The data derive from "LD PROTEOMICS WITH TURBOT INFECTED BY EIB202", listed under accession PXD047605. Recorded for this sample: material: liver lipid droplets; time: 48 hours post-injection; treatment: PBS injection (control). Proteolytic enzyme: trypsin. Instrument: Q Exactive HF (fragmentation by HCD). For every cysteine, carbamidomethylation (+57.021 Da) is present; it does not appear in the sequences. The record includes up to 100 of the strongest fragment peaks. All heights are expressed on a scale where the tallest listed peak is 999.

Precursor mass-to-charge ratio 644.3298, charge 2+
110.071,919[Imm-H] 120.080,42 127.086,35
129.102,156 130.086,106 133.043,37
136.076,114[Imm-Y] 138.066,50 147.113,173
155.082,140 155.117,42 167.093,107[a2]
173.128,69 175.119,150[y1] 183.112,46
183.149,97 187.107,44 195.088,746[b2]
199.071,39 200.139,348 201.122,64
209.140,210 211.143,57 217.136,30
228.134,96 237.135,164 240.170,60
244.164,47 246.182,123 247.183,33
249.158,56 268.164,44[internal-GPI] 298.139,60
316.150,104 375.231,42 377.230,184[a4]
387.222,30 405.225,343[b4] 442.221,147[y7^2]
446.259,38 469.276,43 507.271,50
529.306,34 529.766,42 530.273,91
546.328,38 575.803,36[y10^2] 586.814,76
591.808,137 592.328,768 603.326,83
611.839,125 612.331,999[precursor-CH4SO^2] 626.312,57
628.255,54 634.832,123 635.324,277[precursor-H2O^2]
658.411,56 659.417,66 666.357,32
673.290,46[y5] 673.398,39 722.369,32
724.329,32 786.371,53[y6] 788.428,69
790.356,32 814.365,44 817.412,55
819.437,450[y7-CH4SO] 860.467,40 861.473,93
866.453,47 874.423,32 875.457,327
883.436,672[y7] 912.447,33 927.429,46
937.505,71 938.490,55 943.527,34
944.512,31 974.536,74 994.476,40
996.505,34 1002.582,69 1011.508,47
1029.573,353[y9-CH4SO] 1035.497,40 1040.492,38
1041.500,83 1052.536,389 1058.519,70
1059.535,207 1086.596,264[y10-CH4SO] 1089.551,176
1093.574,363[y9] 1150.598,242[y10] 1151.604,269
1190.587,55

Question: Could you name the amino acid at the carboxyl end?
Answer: R, arginine.

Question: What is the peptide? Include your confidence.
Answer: HGPIPLSTYM[+15.9949]R
Est. probability: 99%
Further peaks fit a co-eluting peptide: HVDASLTYINR/2 at m/z 644.84, with 237.135 b2; 666.357 y5; 937.505 y8; 1052.536 y9; 1151.604 y10